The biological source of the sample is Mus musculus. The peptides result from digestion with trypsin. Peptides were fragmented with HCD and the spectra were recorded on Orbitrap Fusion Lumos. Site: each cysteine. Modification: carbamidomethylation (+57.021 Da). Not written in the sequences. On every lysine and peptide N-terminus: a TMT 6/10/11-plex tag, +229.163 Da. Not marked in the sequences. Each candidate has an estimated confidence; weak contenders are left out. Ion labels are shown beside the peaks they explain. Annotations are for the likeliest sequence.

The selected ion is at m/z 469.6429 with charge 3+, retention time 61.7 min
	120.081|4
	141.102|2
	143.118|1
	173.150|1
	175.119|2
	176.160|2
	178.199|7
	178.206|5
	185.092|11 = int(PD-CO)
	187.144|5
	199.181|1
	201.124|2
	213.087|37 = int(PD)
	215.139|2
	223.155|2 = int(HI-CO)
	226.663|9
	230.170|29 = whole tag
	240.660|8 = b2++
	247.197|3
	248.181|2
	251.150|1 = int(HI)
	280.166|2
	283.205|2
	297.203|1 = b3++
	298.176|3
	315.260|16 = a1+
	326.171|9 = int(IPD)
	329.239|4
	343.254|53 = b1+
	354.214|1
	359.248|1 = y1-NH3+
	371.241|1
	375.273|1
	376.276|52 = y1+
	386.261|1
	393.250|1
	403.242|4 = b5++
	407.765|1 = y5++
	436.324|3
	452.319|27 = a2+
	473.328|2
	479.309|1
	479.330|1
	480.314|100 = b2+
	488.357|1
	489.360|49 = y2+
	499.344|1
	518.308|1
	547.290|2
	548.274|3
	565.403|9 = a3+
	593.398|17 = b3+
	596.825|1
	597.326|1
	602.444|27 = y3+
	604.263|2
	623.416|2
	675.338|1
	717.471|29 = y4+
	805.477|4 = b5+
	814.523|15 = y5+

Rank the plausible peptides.
LHIPDIIK (firm, 99%)

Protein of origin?
Pyruvate carboxylase, mitochondrial (Pc, Q05920), residues 97 to 104 (not unique: other genes encoding it, 1).

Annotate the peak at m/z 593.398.
m/z 593.398 is identified as b3+, representing the first 3 residues (LHI), charge 1+.

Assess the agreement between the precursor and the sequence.
Theory gives m/z 469.6427; the error is then +0.4 ppm.